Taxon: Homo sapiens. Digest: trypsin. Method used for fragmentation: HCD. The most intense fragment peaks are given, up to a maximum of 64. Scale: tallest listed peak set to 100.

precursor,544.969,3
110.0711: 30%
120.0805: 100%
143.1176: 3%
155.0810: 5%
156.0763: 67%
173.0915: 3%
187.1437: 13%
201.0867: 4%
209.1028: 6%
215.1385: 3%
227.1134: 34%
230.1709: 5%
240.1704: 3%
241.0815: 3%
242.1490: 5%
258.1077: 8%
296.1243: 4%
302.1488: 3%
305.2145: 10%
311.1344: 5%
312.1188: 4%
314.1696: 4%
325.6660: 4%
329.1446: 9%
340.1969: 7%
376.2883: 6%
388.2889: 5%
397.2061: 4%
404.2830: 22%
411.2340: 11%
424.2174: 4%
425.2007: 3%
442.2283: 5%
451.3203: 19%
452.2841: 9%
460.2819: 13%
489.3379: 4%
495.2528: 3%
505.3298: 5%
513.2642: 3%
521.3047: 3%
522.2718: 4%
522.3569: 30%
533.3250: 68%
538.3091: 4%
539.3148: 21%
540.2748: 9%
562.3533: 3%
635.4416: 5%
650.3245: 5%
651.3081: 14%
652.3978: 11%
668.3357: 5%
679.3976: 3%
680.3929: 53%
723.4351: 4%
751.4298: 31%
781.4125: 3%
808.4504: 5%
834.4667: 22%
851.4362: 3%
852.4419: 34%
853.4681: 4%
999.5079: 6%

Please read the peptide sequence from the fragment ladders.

In neutral form, the 3+ precursor at m/z 544.969 has a mass of 1631.885 Da.

From the C-terminus, the y series, with water plus one proton (19.018) as its origin:
y1 156.0763: +137.0585 = H
y2 227.1134: +71.0371 = A
y3 340.1969: +113.0835 = L/I
y4 411.2340: +71.0371 = A
y5 540.2748: +129.0408 = E
y6 668.3357: +128.0609 = Q
y7 781.4125: +113.0768 = L/I
Intact peptide (MH+) less the final y ion: 851.48 = a stretch of undetermined residues

b ladder from the N-terminus, baseline proton = 1.007:
b1 404.2830: +403.2757 = V with the terminal +304.21
b2 533.3250: +129.0420 = E
b3 680.3929: +147.0679 = F
b4 751.4298: +71.0369 = A

Joining the ladders at b 751.4298 and y 781.4125: 101.06 = T

The match is the peptide (tmtpro)-VEFATLQEALAH. Its calculated mass is 1631.884 Da. Caveat: nothing in these steps tells L from I.

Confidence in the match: 0.99
Fragment ions: 110.0711 -> H immonium, 120.0805 -> F immonium, 155.0810 -> int(AT-18), 156.0763 -> y1, 173.0915 -> int(AT), 187.1437 -> int(TL-28), 201.0867 -> int(EA), 209.1028 -> y2-18, 215.1385 -> int(TL), 227.1134 -> y2, 242.1490 -> int(LQ), 258.1077 -> int(QE), 305.2145 -> intact tag, 311.1344 -> int(QEA-18), 314.1696 -> int(EAL), 325.6660 -> y6-18(2+), 329.1446 -> int(QEA), 340.1969 -> y3, 376.2883 -> a1, 404.2830 -> b1, 411.2340 -> y4, 442.2283 -> int(LQEA), 505.3298 -> a2, 533.3250 -> b2, 540.2748 -> y5, 650.3245 -> y6-18, 651.3081 -> y6-17, 652.3978 -> a3, 668.3357 -> y6, 680.3929 -> b3, 723.4351 -> a4, 751.4298 -> b4, 781.4125 -> y7, 834.4667 -> b5-18